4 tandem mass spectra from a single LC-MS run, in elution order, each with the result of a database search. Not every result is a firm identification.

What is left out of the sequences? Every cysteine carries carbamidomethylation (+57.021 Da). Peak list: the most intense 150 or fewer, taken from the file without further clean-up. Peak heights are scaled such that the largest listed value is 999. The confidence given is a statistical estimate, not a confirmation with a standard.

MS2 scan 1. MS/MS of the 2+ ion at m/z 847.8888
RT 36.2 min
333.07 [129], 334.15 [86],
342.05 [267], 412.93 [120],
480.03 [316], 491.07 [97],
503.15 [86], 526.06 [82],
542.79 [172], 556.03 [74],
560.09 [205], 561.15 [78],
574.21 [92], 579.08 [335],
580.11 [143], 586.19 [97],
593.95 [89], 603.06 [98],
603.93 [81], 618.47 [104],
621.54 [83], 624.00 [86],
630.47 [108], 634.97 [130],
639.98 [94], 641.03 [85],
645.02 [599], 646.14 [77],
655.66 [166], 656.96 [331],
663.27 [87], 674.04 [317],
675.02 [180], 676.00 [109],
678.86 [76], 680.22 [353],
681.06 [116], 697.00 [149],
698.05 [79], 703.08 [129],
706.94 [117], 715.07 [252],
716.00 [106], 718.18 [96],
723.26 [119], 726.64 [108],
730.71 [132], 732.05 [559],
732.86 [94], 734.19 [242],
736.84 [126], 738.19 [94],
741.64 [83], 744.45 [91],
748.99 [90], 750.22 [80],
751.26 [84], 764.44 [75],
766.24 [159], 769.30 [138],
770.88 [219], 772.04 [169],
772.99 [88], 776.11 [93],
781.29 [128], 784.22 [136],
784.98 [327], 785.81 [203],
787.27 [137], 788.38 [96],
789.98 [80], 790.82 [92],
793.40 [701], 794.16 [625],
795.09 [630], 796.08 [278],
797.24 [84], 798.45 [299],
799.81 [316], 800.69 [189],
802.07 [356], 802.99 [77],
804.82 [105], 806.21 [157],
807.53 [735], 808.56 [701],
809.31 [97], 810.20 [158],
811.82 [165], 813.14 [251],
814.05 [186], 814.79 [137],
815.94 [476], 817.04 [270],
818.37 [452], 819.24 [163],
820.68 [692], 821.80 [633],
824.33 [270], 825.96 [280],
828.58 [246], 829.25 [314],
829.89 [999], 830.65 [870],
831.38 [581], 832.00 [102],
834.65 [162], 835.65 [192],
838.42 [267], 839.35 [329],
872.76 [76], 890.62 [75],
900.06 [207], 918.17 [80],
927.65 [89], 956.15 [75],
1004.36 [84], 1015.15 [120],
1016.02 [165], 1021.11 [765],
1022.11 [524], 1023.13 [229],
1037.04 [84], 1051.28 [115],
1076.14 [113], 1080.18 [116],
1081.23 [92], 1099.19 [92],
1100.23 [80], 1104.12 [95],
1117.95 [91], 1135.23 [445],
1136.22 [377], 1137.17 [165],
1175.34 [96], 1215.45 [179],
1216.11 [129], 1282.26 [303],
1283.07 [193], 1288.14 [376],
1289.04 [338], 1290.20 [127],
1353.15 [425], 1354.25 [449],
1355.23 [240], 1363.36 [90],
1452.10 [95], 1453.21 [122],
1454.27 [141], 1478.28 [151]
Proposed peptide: NQVAM(ox)NPEN(deam)TVFDAK
Estimated probability: 95%
Not ruled out: none
Formula: C71H111N19O27S
Monoisotopic mass: 1693.7618 Da
Bonds covered: 9 of 14
Observed mass: 1693.763 Da
Stretches of unproven order: N1-V3, P7-E8, D13-K15
Peaks accounted for:
mz,ion
333.07,y3
342.05,b3
412.93,b4
480.03,y4
560.09,b5
579.08,y5
580.11,y5 isotope
656.96,b6-NH3
674.04,b6
675.02,b6 isotope
680.22,y6
681.06,y6 isotope
795.09,y7
796.08,y7 isotope
900.06,b8
1015.15,b9
1021.11,y9
1022.11,y9 isotope
1099.19,b10-NH3
1100.23,b10-NH3 isotope
1135.23,y10
1136.22,y10 isotope
1282.26,y11
1283.07,y11 isotope
1353.15,y12
1354.25,y12 isotope

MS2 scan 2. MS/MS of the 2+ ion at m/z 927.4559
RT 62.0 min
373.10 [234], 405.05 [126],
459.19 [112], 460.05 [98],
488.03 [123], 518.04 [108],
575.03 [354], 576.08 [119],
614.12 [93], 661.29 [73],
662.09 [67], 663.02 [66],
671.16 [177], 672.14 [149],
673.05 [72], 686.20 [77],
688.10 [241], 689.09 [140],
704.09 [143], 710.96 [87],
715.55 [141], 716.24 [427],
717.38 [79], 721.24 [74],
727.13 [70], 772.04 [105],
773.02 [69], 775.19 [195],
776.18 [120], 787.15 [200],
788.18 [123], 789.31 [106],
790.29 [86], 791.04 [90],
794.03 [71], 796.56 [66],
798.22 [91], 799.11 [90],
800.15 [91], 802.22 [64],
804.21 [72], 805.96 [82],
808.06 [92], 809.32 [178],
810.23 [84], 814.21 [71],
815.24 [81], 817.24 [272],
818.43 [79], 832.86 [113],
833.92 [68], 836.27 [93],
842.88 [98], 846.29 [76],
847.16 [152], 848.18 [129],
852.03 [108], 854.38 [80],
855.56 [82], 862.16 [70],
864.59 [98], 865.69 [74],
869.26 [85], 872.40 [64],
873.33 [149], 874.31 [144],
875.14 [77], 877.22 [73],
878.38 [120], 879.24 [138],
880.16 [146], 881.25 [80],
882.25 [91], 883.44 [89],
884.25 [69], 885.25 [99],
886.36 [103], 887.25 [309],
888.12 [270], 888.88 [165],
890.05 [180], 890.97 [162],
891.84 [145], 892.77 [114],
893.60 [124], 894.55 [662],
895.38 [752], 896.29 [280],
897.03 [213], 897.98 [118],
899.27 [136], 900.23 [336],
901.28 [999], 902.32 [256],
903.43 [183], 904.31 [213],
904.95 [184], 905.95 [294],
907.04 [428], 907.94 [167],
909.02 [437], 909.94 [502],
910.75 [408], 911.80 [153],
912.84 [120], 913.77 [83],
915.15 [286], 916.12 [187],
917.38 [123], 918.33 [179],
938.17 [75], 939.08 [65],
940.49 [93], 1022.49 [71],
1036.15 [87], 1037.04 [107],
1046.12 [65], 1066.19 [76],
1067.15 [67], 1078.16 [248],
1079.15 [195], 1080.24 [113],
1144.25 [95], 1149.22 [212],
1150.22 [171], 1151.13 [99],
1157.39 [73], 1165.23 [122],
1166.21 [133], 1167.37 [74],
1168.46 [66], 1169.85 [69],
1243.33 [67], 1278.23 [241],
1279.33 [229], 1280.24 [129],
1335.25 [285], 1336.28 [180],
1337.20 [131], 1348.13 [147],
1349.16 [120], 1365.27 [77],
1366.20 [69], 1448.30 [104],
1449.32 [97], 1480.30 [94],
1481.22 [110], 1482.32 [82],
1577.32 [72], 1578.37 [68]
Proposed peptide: FQELGEAYQVLSDPEK picked at isotope +1
Estimated probability: 99%
Not ruled out: none
Formula: C83H125N19O29
Monoisotopic mass: 1851.8891 Da
Bonds covered: 9 of 15
Observed mass: 1852.897 Da (M+1 peak)
Stretches of unproven order: F1-E3, G5-E6, L11-S12, P14-K16
Peaks accounted for:
mz,ion
373.10,y3
405.05,b3
488.03,y4
518.04,b4
575.03,y5 or b5
686.20,b6-H2O
688.10,y6
689.09,y6 isotope
704.09,b6
775.19,b7
776.18,b7 isotope
787.15,y7
788.18,y7 isotope
915.15,y8
916.12,y8 isotope
938.17,b8
1066.19,b9
1078.16,y9
1079.15,y9 isotope
1149.22,y10
1150.22,y10 isotope
1165.23,b10
1278.23,y11 or b11
1335.25,y12
1336.28,y12 isotope
1365.27,b12
1366.20,b12 isotope
1448.30,y13
1449.32,y13 isotope
1480.30,b13

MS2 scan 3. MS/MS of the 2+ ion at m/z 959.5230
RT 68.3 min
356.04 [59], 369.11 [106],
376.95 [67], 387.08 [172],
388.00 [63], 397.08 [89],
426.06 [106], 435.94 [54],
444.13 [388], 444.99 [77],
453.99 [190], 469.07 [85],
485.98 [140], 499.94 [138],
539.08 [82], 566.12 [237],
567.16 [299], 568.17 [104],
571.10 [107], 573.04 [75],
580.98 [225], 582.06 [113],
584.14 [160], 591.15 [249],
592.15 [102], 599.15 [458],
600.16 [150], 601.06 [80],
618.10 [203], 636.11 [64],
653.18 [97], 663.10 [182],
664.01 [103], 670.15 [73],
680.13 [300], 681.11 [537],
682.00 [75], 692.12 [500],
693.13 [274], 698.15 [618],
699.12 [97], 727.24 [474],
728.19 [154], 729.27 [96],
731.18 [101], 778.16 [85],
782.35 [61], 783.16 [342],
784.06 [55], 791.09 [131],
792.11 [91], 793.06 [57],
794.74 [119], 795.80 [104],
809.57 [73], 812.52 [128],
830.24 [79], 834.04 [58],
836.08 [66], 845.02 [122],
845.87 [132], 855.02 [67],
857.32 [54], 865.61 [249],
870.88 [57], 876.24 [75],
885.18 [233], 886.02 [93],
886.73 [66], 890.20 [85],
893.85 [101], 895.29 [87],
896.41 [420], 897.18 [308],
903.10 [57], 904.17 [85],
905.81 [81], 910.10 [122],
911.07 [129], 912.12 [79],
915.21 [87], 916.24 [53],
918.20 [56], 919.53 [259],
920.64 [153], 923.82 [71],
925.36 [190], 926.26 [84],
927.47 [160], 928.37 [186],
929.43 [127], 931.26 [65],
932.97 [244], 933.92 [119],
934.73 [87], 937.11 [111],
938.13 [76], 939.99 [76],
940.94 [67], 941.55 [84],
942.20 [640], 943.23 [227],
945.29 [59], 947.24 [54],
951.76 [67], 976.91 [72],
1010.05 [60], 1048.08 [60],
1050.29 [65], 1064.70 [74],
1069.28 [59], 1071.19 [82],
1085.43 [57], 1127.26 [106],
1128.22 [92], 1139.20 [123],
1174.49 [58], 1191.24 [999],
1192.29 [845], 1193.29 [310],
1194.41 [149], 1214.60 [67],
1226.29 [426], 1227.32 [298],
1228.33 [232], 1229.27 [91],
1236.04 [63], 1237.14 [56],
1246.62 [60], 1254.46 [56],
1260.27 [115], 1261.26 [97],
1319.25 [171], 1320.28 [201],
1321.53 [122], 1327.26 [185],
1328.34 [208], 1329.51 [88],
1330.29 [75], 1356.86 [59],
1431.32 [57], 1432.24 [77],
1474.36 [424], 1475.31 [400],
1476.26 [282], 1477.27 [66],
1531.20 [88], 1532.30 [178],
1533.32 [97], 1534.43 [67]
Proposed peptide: VETGVLKPGM(ox)VVTFGPTGL
Estimated probability: 40%
Not ruled out: VETGVIKPGM(ox)VVTFGPTGL 40%; VETGVLKP(ox)GMVVTFGPTGL 15%
Observed mass: 1917.031 Da
Peaks accounted for, assuming the first:
mz,ion
369.11,b4-H2O or y4-H2O
387.08,y4 or b4
426.06,y5-H2O
444.13,y5
444.99,y5 isotope
485.98,b5
571.10,a6
573.04,y6-H2O
591.15,y6
592.15,y6 isotope
599.15,b6
600.16,b6 isotope
692.12,y7
693.13,y7 isotope
727.24,b7
728.19,b7 isotope
791.09,y8
890.20,y9
1127.26,b11
1128.22,b11 isotope
1191.24,y12
1192.29,y12 isotope
1226.29,b12
1227.32,b12 isotope
1474.36,b14
1475.31,b14 isotope

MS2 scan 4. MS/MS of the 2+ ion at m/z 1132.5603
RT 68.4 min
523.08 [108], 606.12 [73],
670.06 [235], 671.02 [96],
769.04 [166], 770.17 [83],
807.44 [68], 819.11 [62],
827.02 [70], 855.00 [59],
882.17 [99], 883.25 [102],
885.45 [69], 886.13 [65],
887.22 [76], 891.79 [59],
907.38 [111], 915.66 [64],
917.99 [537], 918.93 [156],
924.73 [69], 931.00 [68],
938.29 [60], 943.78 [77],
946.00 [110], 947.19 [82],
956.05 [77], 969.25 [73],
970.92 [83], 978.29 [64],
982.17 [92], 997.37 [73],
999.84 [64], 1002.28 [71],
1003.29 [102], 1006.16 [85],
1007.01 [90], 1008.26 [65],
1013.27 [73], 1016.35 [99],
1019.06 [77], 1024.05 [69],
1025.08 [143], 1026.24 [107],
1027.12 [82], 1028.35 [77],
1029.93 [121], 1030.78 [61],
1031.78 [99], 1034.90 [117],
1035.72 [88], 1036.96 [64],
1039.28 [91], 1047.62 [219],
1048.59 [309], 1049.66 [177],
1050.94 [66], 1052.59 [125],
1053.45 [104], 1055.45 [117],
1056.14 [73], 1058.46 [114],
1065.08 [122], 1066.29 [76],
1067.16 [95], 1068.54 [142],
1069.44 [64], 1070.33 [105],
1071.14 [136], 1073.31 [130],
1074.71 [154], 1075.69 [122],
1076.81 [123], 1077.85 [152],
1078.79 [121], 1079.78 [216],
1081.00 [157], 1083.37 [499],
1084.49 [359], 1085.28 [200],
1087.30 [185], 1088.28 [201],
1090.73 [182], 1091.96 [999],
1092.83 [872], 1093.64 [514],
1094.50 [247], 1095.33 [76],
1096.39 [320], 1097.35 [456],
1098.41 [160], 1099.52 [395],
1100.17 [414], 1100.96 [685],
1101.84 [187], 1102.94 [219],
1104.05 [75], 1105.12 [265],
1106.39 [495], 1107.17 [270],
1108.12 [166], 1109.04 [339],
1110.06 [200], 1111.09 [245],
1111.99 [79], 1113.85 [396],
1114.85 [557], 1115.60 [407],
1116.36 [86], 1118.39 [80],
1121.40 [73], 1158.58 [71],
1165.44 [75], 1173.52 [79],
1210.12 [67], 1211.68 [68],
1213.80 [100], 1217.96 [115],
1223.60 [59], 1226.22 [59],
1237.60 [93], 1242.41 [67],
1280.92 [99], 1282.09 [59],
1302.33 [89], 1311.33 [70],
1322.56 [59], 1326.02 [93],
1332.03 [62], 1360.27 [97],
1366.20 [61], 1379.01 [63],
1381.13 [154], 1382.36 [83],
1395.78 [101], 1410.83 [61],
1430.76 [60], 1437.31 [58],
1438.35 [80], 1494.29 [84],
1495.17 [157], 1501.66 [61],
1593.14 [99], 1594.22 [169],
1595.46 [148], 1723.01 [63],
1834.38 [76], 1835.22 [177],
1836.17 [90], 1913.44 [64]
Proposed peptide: unknown
Observed mass: 2263.106 Da

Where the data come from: Digestion of the proteins employed trypsin. Method used for fragmentation: CID. Low-resolution MS/MS; allow 0.5 m/z on fragment masses.